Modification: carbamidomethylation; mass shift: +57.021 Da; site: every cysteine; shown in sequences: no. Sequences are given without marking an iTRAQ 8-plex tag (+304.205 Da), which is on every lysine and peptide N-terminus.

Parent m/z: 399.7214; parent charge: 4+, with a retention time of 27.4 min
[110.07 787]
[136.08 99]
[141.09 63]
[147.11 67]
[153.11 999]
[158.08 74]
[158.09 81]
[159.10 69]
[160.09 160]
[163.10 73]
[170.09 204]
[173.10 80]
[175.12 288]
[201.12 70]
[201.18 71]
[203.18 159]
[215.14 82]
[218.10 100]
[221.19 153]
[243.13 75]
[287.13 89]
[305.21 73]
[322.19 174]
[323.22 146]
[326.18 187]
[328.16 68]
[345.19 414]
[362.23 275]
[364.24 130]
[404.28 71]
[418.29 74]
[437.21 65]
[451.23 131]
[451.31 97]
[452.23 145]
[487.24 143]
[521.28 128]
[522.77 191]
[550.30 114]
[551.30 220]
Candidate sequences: no reliable match

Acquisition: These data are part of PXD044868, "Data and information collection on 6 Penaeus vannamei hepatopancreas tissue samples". Sample: Penaeus vannamei. Recorded for this sample: material: hepatopancreas; treatment: white spot syndrome virus infection; time: 12 h post infection. Peptides were generated by digestion with trypsin. The instrument in this experiment was Q Exactive HF.